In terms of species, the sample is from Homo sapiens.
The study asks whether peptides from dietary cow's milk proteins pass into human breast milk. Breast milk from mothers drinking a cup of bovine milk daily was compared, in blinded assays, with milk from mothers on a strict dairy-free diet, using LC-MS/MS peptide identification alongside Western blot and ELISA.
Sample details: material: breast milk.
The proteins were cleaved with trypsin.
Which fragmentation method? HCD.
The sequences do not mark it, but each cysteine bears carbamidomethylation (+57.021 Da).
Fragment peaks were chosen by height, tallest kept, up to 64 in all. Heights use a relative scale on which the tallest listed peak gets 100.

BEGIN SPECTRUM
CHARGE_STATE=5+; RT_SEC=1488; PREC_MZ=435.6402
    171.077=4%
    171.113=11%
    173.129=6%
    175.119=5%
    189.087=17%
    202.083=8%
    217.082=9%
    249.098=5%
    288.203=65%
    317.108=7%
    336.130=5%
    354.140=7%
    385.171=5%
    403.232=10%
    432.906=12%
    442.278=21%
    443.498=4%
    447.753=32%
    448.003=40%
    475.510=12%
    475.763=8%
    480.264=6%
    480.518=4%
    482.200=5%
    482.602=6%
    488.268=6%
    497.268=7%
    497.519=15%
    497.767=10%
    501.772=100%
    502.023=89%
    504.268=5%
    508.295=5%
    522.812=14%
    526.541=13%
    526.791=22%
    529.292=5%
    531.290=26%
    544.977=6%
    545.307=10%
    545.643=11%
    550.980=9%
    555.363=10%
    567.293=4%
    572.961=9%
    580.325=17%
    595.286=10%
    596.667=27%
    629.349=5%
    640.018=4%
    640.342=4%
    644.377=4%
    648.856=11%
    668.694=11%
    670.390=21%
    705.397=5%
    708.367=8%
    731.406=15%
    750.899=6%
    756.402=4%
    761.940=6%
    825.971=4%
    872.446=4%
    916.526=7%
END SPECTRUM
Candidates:
1. AVSEHQLLHDKGKSIQDLR (prob. 0.99)
Mods: none | Chemical formula: C93H156N30O30 | Calculated monoisotopic mass: 2173.1604 Da | Mass error: +2.0 ppm | Backbone bonds with an ion: 15 of 18 | Source protein: Parathyroid hormone-related protein (PTHLH, P12272) | Location: 37-55 | Species: Homo sapiens | Measured neutral mass: 2173.165 Da | Stretches of unproven order: A1-V2, S3-E4, G12-K13
Annotated peaks: {"288.20": "y2", "596.67": "y15(3+)", "531.29": "y4", "580.33": "y10(2+)", "731.41": "y6", "522.81": "y9(2+)", "432.91": "y11(3+)", "668.69": "y17(3+)", "171.11": "b2", "648.86": "y11(2+)", "403.23": "y3", "550.98": "y14(3+)", "354.14": "int(SEH)", "916.53": "y8", "761.94": "y13(2+)", "482.20": "int(SEHQ)", "336.13": "int(SEH-H2O)", "705.40": "y12(2+)", "175.12": "y1", "508.30": "y13(3+)", "644.38": "y5", "825.97": "y14(2+)", "640.34": "y11-NH3(2+)"}